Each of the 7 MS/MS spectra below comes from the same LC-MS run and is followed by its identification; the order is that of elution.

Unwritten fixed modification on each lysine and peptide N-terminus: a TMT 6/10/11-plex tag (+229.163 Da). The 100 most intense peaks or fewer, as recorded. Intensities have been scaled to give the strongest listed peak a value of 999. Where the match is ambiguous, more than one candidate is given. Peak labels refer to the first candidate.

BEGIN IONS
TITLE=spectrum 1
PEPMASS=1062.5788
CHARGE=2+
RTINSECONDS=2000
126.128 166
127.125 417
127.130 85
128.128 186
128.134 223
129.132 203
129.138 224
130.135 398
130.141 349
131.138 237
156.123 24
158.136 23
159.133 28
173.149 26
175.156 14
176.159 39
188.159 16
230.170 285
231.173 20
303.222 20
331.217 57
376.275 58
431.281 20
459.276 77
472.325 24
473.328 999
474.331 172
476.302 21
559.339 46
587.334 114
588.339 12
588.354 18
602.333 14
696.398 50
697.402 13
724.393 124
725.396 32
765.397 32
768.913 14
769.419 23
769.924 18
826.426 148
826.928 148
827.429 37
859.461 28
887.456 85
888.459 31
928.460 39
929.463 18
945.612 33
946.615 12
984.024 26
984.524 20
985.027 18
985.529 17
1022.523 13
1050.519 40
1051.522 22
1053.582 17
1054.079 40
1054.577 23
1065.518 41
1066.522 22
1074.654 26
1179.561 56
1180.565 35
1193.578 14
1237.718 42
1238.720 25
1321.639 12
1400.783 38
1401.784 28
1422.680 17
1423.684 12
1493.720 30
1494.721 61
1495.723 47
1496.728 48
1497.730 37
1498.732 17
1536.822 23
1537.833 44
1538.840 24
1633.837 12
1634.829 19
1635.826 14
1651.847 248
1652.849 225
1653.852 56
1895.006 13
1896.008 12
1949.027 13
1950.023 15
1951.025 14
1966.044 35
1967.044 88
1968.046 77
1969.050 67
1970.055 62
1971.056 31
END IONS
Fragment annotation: 126.128 (reporter ion), 127.125 (reporter ion), 127.130 (reporter ion), 128.128 (reporter ion), 128.134 (reporter ion), 129.132 (reporter ion), 129.138 (reporter ion), 130.135 (reporter ion), 130.141 (reporter ion), 131.138 (reporter ion), 230.170 (whole tag), 231.173 (whole tag 13C), 303.222 (a1+), 331.217 (b1+), 376.275 (y1+), 431.281 (a2+), 459.276 (b2+), 473.328 (y2+), 474.331 (y2+ 13C), 559.339 (a3+), 587.334 (b3+), 588.339 (b3+ 13C), 588.354 (y3+), 602.333 (EKD internal), 696.398 (a4+), 697.402 (a4+ 13C), 724.393 (b4+), 725.396 (b4+ 13C), 765.397 (YEKD internal), 768.913 (b8++), 769.419 (y8++), 769.924 (y8++ 13C), 826.426 (b9++), 826.928 (b9++ 13C), 827.429 (b9++ 13C2), 859.461 (a5+), 887.456 (b5+), 888.459 (b5+ 13C), 945.612 (y4+), 946.615 (y4+ 13C), 1022.523 (a6+), 1050.519 (b6+), 1051.522 (b6+ 13C), 1053.582 (prec-H2O++), 1054.079 (prec-NH3++), 1054.577 (prec-NH3++ 13C), 1074.654 (y5+), 1179.561 (b7+), 1180.565 (b7+ 13C), 1237.718 (y6+), 1238.720 (y6+ 13C), 1400.783 (y7+), 1401.784 (y7+ 13C), 1536.822 (b8+), 1537.833 (y8+), 1538.840 (y8+ 13C), 1633.837 (b9-H2O+), 1634.829 (b9-NH3+), 1635.826 (b9-NH3+ 13C), 1651.847 (b9+), 1652.849 (b9+ 13C), 1653.852 (b9+ 13C2)
Best match: TQQHYYEKDPK
Match confidence: 99%
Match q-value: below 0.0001

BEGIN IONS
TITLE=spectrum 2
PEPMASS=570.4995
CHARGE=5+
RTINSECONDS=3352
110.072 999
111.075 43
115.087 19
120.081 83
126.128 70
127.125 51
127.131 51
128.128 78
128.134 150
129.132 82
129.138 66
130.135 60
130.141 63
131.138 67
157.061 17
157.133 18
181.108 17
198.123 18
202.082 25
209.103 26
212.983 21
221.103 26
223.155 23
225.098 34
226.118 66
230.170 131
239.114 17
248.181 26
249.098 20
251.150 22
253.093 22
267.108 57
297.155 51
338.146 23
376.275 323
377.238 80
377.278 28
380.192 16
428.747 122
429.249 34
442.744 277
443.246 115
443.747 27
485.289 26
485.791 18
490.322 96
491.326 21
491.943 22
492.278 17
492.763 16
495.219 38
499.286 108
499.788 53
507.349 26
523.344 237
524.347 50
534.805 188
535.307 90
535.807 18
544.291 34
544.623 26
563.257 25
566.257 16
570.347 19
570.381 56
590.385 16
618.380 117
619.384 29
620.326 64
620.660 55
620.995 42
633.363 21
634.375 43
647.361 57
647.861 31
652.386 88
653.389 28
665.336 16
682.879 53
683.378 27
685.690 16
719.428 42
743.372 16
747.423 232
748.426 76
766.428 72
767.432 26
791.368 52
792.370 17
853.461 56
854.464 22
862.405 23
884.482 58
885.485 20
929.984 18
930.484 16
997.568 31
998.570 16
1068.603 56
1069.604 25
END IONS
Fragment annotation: 110.072 (Imm-H), 111.075 (Imm-H 13C), 120.081 (Imm-F), 126.128 (reporter ion), 127.125 (reporter ion), 127.131 (reporter ion), 128.128 (reporter ion), 128.134 (reporter ion), 129.132 (reporter ion), 129.138 (reporter ion), 130.135 (reporter ion), 130.141 (reporter ion), 131.138 (reporter ion), 181.108 (AH-CO internal), 198.123 (PQ-CO internal), 202.082 (SN internal), 209.103 (AH internal), 223.155 (HL-CO internal), 225.098 (HS internal), 226.118 (PQ internal), 230.170 (whole tag), 239.114 (EH-CO internal), 249.098 (EH-H2O internal), 251.150 (HL internal), 253.093 (DH internal), 267.108 (EH internal), 297.155 (APQ internal), 338.146 (AHE internal), 376.275 (y1+), 377.238 (b1+), 377.278 (y1+ 13C), 380.192 (EHL internal), 442.744 (b5++), 443.246 (b5++ 13C), 443.747 (b5++ 13C2), 490.322 (b2+), 491.326 (b2+ 13C), 495.219 (HEID internal), 499.286 (b6++), 499.788 (b6++ 13C), 523.344 (y2+), 524.347 (y2+ 13C), 534.805 (b7++), 535.307 (b7++ 13C), 535.807 (b7++ 13C2), 544.291 (b12+++), 544.623 (b12+++ 13C), 563.257 (PQAHE internal), 590.385 (a3+), 618.380 (b3+), 619.384 (b3+ 13C), 620.326 (b14+++), 620.660 (b14+++ 13C), 620.995 (b14+++ 13C2), 634.375 (y3-H2O+), 647.361 (b9++), 647.861 (b9++ 13C), 652.386 (y3+), 653.389 (y3+ 13C), 665.336 (y9-H2O++), 682.879 (b10++), 683.378 (b10++ 13C), 719.428 (a4+), 747.423 (b4+), 748.426 (b4+ 13C), 766.428 (y4+), 767.432 (y4+ 13C), 853.461 (y5+), 854.464 (y5+ 13C), 884.482 (b5+), 885.485 (b5+ 13C), 929.984 (b14++), 930.484 (b14++ 13C), 997.568 (b6+), 998.570 (b6+ 13C), 1068.603 (b7+), 1069.604 (b7+ 13C)
Best match: FLQEHLAPQAHEIDHSNEFK
Match confidence: 99%
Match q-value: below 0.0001

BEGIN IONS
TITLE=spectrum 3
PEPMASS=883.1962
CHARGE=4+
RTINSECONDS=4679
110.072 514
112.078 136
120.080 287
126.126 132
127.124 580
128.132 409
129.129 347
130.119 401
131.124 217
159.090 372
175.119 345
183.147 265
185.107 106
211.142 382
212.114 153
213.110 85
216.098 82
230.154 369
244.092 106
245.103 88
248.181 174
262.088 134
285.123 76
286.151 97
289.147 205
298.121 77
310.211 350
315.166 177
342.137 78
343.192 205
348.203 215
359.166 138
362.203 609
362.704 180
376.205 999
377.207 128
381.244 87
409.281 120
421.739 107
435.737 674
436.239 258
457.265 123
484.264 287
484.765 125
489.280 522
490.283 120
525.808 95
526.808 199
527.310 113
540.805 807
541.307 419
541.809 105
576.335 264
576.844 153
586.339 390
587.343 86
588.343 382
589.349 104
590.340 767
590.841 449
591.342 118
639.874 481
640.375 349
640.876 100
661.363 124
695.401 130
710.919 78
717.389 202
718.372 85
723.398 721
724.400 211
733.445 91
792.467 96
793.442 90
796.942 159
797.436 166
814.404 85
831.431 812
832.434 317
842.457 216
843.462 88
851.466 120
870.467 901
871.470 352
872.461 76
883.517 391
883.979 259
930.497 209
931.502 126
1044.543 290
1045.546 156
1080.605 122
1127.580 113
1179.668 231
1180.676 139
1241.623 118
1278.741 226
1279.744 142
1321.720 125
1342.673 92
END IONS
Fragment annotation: 110.072 (Imm-H), 120.080 (Imm-F), 126.126 (reporter ion), 127.124 (reporter ion), 128.132 (reporter ion), 129.129 (reporter ion), 159.090 (Imm-W), 175.119 (y1+), 211.142 (PL internal), 216.098 (TN internal), 244.092 (NE internal), 262.088 (NM(ox) internal), 310.211 (PLV internal), 315.166 (ISN internal), 359.166 (y3-NH3+), 362.203 (b4++), 362.704 (b4++ 13C), 409.281 (PLVV internal), 435.737 (b5++), 436.239 (b5++ 13C), 484.264 (b6++), 484.765 (b6++ 13C), 489.280 (y4+), 490.283 (y4+ 13C), 540.805 (b7++), 541.307 (b7++ 13C), 541.809 (b7++ 13C2), 586.339 (b3+), 587.343 (b3+ 13C), 588.343 (y5+), 589.349 (y5+ 13C), 590.340 (b8++), 590.841 (b8++ 13C), 591.342 (b8++ 13C2), 639.874 (b9++), 640.375 (b9++ 13C), 640.876 (b9++ 13C2), 695.401 (a4+), 717.389 (y6+), 723.398 (b4+), 724.400 (b4+ 13C), 796.942 (b11++), 814.404 (y7-NH3+), 831.431 (y7+), 832.434 (y7+ 13C), 870.467 (b5+), 871.470 (b5+ 13C), 930.497 (y8+), 931.502 (y8+ 13C), 1044.543 (y9+), 1045.546 (y9+ 13C), 1080.605 (b7+), 1127.580 (y10-CH4SO+), 1179.668 (b8+), 1180.676 (b8+ 13C), 1241.623 (y11-CH4SO+), 1278.741 (b9+), 1279.744 (b9+ 13C), 1342.673 (y12-CH4SO+)
Best match: LNEHFPLVVWQTGSGTQTNM(ox)NVNEVISNR
Match confidence: 99%
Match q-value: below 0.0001

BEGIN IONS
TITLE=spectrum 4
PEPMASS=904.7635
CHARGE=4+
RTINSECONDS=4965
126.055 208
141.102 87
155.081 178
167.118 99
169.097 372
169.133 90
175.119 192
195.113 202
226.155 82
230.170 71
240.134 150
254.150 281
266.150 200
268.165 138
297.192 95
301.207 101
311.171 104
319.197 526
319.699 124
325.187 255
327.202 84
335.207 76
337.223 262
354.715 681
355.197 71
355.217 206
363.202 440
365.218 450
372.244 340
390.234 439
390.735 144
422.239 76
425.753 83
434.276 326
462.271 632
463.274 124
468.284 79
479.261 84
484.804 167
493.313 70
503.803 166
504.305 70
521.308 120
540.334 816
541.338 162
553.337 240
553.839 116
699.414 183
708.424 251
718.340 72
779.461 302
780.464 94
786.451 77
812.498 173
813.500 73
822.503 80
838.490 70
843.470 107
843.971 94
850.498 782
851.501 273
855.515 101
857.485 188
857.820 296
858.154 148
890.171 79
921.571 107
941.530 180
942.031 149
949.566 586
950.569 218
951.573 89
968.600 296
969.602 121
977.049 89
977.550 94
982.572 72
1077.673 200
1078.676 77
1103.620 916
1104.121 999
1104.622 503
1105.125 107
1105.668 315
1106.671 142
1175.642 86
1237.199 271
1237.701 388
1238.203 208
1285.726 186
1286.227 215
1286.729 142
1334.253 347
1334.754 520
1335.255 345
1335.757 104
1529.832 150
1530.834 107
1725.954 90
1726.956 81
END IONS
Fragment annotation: 141.102 (AP-CO internal), 155.081 (PG internal), 167.118 (PP-CO internal), 169.097 (AP internal), 175.119 (y1+), 195.113 (PP internal), 230.170 (whole tag), 240.134 (APA internal), 254.150 (VPG internal), 266.150 (PAP internal), 268.165 (AVP internal), 301.207 (b1+), 311.171 (APAA internal), 325.187 (AVPG internal), 355.197 (VPTG internal), 363.202 (PPPA internal), 365.218 (AVPP internal), 372.244 (b2+), 422.239 (PAVPG internal), 462.271 (PPPAV internal), 463.274 (PPPAV internal 13C), 479.261 (PAPAAA internal), 484.804 (y8++), 521.308 (PAVPGV internal), 540.334 (b4+), 541.338 (b4+ 13C), 708.424 (b6+), 779.461 (b7+), 780.464 (b7+ 13C), 822.503 (a8+), 838.490 (y7-NH3+), 843.470 (y15++), 843.971 (y15++ 13C), 850.498 (b8+), 851.501 (b8+ 13C), 855.515 (y7+), 857.485 (y25+++), 857.820 (y25+++ 13C), 858.154 (y25+++ 13C2), 921.571 (a9+), 941.530 (y17++), 942.031 (y17++ 13C), 949.566 (b9+), 950.569 (b9+ 13C), 951.573 (b9+ 13C2), 968.600 (y8+), 969.602 (y8+ 13C), 977.049 (y18++), 977.550 (y18++ 13C), 1103.620 (y21++), 1104.121 (y21++ 13C), 1104.622 (y21++ 13C2), 1105.125 (y21++ 13C3), 1237.199 (y24++), 1237.701 (y24++ 13C), 1238.203 (y24++ 13C2), 1285.726 (y25++), 1286.227 (y25++ 13C), 1286.729 (y25++ 13C2), 1334.253 (y26++), 1334.754 (y26++ 13C), 1335.255 (y26++ 13C2), 1335.757 (y26++ 13C3)
Best match: AAPAPAAAVPPPAVPGVAPVPTGVFTDIPISNIRR
Match confidence: 99%
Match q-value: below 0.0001

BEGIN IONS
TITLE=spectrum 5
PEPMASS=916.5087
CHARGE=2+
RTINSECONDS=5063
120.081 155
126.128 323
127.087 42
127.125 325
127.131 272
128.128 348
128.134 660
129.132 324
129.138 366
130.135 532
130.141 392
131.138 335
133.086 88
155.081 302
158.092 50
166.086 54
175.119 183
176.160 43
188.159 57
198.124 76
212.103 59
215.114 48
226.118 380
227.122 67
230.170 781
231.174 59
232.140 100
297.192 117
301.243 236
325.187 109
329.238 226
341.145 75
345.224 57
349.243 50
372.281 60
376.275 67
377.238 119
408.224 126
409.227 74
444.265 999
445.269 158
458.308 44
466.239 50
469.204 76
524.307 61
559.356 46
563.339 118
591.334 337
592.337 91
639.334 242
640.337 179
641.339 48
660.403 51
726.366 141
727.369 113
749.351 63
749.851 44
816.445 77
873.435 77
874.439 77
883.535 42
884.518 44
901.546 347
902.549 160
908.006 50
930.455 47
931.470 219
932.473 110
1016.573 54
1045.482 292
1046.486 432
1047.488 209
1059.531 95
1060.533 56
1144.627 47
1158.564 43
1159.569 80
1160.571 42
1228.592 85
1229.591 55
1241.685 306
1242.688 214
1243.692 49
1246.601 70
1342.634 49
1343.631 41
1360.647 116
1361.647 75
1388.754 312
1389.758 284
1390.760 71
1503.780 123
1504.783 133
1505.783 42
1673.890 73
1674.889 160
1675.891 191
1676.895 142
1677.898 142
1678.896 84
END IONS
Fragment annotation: 120.081 (Imm-F), 126.128 (reporter ion), 127.125 (reporter ion), 127.131 (reporter ion), 128.128 (reporter ion), 128.134 (reporter ion), 129.132 (reporter ion), 129.138 (reporter ion), 130.135 (reporter ion), 130.141 (reporter ion), 131.138 (reporter ion), 158.092 (y1-NH3+), 175.119 (y1+), 198.124 (PQ-CO internal), 215.114 (y2-NH3+), 226.118 (PQ internal), 227.122 (PQ internal 13C), 230.170 (whole tag), 231.174 (whole tag 13C), 232.140 (y2+), 301.243 (a1+), 329.238 (b1+), 341.145 (PQD internal), 345.224 (y3+), 444.265 (b2+), 445.269 (b2+ 13C), 458.308 (y4+), 469.204 (PQDQ internal), 559.356 (y5+), 563.339 (a3+), 591.334 (b3+), 592.337 (b3+ 13C), 660.403 (y6+), 816.445 (b5+), 883.535 (y8-H2O+), 884.518 (y8-NH3+), 901.546 (y8+), 902.549 (y8+ 13C), 931.470 (b6+), 932.473 (b6+ 13C), 1016.573 (y9+), 1059.531 (b7+), 1060.533 (b7+ 13C), 1144.627 (y10+), 1241.685 (y11+), 1242.688 (y11+ 13C), 1243.692 (y11+ 13C2), 1388.754 (y12+), 1389.758 (y12+ 13C), 1390.760 (y12+ 13C2), 1503.780 (y13+), 1504.783 (y13+ 13C), 1505.783 (y13+ 13C2)
Best match: VDFPQDQLTTLIGR
Match confidence: 99%
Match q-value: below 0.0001

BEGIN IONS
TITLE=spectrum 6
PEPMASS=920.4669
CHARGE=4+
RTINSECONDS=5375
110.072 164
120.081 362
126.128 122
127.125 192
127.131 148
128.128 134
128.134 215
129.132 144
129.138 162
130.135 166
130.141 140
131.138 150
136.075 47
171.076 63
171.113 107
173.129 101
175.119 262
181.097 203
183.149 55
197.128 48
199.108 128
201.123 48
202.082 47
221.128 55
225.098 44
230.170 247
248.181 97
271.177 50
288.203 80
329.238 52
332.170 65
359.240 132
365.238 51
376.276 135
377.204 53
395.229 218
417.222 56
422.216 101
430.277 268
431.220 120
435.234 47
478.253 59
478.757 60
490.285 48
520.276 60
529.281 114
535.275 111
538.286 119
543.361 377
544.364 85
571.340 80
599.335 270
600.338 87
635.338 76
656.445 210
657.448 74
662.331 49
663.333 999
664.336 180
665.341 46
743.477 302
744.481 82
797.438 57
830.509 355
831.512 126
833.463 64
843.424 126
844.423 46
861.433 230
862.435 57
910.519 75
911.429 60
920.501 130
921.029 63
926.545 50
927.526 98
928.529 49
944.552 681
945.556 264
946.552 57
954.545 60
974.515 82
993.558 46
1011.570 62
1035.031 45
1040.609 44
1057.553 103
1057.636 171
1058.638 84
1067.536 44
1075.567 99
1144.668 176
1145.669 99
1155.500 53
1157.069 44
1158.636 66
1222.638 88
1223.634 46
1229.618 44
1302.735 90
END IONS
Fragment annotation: 110.072 (Imm-H), 120.081 (Imm-F), 126.128 (reporter ion), 127.125 (reporter ion), 127.131 (reporter ion), 128.128 (reporter ion), 128.134 (reporter ion), 129.132 (reporter ion), 129.138 (reporter ion), 130.135 (reporter ion), 130.141 (reporter ion), 131.138 (reporter ion), 171.113 (PT-CO internal), 173.129 (IS-CO internal), 175.119 (y1+), 181.097 (PT-H2O internal), 199.108 (PT internal), 201.123 (IS internal), 202.082 (NS internal), 225.098 (SH internal), 230.170 (whole tag), 271.177 (y2-NH3+), 288.203 (y2+), 359.240 (y3+), 377.204 (b1+), 430.277 (y4+), 435.234 (PISH internal), 478.253 (b2+), 535.275 (b3+), 543.361 (y5+), 544.364 (y5+ 13C), 599.335 (b4-CH4SO+), 600.338 (b4-CH4SO+ 13C), 635.338 (a4+), 656.445 (y6+), 657.448 (y6+ 13C), 663.333 (b4+), 664.336 (b4+ 13C), 665.341 (b4+ 13C2), 743.477 (y7+), 744.481 (y7+ 13C), 797.438 (b6-CH4SO+), 830.509 (y8+), 831.512 (y8+ 13C), 843.424 (b6-H2O+), 844.423 (b6-H2O+ 13C), 861.433 (b6+), 862.435 (b6+ 13C), 910.519 (b7-CH4SO+), 926.545 (y9-H2O+), 927.526 (y9-NH3+), 928.529 (y9-NH3+ 13C), 944.552 (y9+), 945.556 (y9+ 13C), 946.552 (y9+ 13C2), 974.515 (b7+), 1011.570 (b8-CH4SO+), 1040.609 (y10-NH3+), 1057.553 (b8-H2O+), 1057.636 (y10+), 1058.638 (y10+ 13C), 1075.567 (b8+), 1144.668 (y11+), 1145.669 (y11+ 13C), 1158.636 (b9-CH4SO+), 1222.638 (b9+), 1223.634 (b9+ 13C), 1302.735 (y13+)
Best match: M(ox)TGQPTITFPISHTM(ox)LDEDGTSLNSSILAALR
Match confidence: 99%
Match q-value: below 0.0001

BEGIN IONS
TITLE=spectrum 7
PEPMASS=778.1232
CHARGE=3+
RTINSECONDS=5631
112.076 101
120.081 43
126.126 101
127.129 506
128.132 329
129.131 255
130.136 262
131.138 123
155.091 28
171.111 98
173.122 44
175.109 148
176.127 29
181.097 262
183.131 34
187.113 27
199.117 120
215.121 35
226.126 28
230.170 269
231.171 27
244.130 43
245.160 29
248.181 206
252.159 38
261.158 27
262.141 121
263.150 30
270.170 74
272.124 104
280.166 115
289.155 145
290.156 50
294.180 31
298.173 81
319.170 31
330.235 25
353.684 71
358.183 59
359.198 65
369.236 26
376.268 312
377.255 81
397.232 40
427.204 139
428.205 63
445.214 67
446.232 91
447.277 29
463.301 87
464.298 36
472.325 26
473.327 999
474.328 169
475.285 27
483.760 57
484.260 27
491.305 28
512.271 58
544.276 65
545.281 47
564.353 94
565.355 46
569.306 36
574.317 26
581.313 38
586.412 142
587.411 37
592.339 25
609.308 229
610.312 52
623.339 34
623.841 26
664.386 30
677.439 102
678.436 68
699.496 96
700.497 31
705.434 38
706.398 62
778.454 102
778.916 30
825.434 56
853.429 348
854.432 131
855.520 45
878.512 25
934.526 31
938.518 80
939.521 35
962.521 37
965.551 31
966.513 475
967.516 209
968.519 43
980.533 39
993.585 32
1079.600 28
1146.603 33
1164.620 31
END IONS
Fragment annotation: 120.081 (Imm-F), 126.126 (reporter ion), 127.129 (reporter ion), 128.132 (reporter ion), 129.131 (reporter ion), 130.136 (reporter ion), 131.138 (reporter ion), 230.170 (whole tag), 272.124 (VDG internal), 473.327 (y2+), 474.328 (y2+ 13C), 512.271 (PTVVD internal), 581.313 (a3+), 586.412 (y3+), 587.411 (y3+ 13C), 609.308 (b3+), 610.312 (b3+ 13C), 699.496 (y4+), 700.497 (y4+ 13C), 825.434 (a5+), 853.429 (b5+), 854.432 (b5+ 13C), 938.518 (a6+), 939.521 (a6+ 13C), 966.513 (b6+), 967.516 (b6+ 13C), 968.519 (b6+ 13C2), 1146.603 (b8-H2O+), 1164.620 (b8+)
Best match: ESYPFLPTVVDGVLLPK
Match confidence: 99%
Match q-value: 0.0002

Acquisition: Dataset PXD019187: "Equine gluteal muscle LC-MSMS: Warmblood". This sample is of Equus caballus origin. Snap-frozen gluteal muscle in RIPA buffer; FASP trypsin digest; C18 desalting; TMT10 labelling, pooled; OFFGEL fractionation into 12 fractions; EASY-nLC 1200 C18 nano-LC; Q Exactive HF-X, top 20 HCD. Sample details: strain: Warmblood; material: gluteus medius muscle; mixed groups: myofibrillar myopathy and control horses in one TMT10 set; extract: RIPA buffer protein extract, tryptic peptides. The peptides result from digestion with trypsin.